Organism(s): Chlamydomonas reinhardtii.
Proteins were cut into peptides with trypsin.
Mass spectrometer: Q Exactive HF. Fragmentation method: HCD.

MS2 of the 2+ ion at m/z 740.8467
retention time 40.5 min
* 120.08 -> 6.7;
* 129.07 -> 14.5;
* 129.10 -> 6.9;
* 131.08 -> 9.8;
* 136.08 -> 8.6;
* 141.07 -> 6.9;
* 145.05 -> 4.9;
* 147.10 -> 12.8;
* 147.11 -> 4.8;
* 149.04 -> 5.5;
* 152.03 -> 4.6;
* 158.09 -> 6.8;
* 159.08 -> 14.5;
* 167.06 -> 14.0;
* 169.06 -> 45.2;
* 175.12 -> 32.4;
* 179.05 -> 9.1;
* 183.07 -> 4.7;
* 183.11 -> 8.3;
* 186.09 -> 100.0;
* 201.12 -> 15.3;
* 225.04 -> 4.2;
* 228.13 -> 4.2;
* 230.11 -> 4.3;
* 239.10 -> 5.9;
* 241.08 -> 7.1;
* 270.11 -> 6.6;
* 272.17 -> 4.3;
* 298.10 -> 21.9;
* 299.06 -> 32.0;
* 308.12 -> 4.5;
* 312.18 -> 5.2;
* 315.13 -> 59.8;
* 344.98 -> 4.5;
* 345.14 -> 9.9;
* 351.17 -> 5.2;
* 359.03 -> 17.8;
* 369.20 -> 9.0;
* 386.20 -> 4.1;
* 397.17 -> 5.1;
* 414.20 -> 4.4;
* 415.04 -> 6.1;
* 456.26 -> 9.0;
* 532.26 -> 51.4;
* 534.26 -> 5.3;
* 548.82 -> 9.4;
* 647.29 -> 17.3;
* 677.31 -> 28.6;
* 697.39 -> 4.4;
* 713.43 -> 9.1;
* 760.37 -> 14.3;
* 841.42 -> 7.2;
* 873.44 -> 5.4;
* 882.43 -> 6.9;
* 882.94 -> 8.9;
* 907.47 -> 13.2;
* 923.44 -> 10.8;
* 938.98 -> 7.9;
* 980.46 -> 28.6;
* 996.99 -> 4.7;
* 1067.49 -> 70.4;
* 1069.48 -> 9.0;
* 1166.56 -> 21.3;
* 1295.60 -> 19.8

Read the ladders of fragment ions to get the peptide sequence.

The 2+ precursor ion, m/z 740.8467, has neutral mass 1479.679 Da.

Beginning at water plus a proton (19.018), read the y ions from the C-terminus:
y1 175.12: +156.10 = R
y2 312.18: +137.06 = H
y3 369.20: +57.02 = G
y4 532.26: +163.06 = Y
y5 647.29: +115.03 = D
y6 760.37: +113.08 = L/I
y7 923.44: +163.07 = Y
y8 980.46: +57.02 = G
y9 1067.49: +87.03 = S
y10 1166.56: +99.07 = V
y11 1295.60: +129.04 = E
Mass difference, last y ion to MH+: 185.09 = a gap that may be A + N, or G + Q (this step gives no order)

b series, reading in from the N-terminus, initial value a proton (1.007):
b2 186.09: +185.08 = a gap that may be A + N, or G + Q (this step gives no order)
b3 315.13: +129.04 = E
b4 414.20: +99.07 = V

These singly charged ions give only part of the sequence: <185.08>EVSGYLDYGHR. Leu and Ile weigh the same, so both are written L.

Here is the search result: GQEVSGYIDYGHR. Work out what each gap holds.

GQ accounts for the 185.08 gap (calc. 185.080).
Total: 1479.674 Da calculated, 1479.679 Da from the precursor.

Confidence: 99%
Explained peaks:
- 175.12: y(1)
- 312.18: y(2)
- 369.20: y(3)
- 532.26: y(4)
- 647.29: y(5)
- 760.37: y(6)
- 923.44: y(7)
- 980.46: y(8)
- 1067.49: y(9)
- 1166.56: y(10)
- 1295.60: y(11)
- 186.09: b(2)
- 315.13: b(3)
- 414.20: b(4)
- 169.06: b(2)-NH3
- 298.10: b(3)-NH3
- 397.17: b(4)-NH3
- 158.09: a(2)
- 386.20: a(4)
- 308.12: internal SGY
- 136.08: imm. Y